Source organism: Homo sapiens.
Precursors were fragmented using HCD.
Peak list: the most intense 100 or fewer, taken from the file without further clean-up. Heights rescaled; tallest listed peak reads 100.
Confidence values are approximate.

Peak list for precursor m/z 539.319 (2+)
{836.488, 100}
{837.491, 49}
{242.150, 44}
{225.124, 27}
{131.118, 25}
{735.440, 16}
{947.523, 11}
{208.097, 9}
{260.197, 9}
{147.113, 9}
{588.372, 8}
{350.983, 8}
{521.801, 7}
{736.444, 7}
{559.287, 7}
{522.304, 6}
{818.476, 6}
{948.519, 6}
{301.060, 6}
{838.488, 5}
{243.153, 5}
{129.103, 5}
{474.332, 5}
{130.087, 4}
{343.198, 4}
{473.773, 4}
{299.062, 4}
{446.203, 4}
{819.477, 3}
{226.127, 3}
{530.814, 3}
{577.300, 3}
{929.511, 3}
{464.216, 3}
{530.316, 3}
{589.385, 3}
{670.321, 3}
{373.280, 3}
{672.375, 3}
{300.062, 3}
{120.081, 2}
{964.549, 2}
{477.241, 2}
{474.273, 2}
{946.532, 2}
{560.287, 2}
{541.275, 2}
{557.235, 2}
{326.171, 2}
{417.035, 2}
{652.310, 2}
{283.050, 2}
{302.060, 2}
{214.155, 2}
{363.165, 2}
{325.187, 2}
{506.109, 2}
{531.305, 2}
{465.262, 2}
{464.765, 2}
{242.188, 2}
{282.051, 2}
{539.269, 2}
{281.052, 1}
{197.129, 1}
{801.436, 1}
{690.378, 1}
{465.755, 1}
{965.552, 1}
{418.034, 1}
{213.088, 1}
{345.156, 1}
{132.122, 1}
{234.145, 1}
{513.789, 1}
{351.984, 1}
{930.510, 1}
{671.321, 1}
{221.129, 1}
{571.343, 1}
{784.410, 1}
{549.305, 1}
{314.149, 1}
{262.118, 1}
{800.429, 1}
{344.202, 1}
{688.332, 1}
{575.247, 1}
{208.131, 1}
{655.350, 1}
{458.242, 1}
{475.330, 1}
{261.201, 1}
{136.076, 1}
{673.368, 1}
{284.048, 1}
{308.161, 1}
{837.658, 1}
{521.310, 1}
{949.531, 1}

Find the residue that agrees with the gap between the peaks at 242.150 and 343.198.
The spacing of 101.048 matches threonine (T), whose residue mass is 101.048.

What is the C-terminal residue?
That is lysine (K).

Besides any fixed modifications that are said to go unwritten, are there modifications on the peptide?
No, none to report.

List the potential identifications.
  LQTFNTILK, probability 99%

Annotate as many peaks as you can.
836.488 (y7); 837.491 (y7 M+1); 242.150 (b2); 225.124 (b2-NH3); 735.440 (y6); 947.523 (y8-NH3); 260.197 (y2); 147.113 (y1); 588.372 (y5); 736.444 (y6 M+1); 818.476 (y7-H2O); 948.519 (y8-NH3 M+1); 838.488 (y7 M+2); 243.153 (b2 M+1); 129.103 (y1-H2O); 474.332 (y4); 130.087 (y1-NH3); 343.198 (b3); 473.773 (y8-H2O++); 819.477 (y7-H2O M+1); 226.127 (b2-NH3 M+1); 530.814 (precursor-H2O++ M+1); 464.216 (int TFNT); 530.316 (precursor-H2O++); 373.280 (y3); 120.081 (Imm-F); 964.549 (y8); 474.273 (y8-H2O++ M+1); 946.532 (y8-H2O); 326.171 (b3-NH3); 214.155 (a2); 363.165 (int TFN); 325.187 (b3-H2O); 242.188 (y2-H2O); 965.552 (y8 M+1); 345.156 (int TFN-H2O); 571.343 (y5-NH3); 262.118 (int FN); 800.429 (b7-H2O); 344.202 (b3 M+1); 688.332 (b6-NH3); 261.201 (y2 M+1)

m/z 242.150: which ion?
Peak m/z 242.150 -> b2: the first 2 residues (LQ), charge 1+.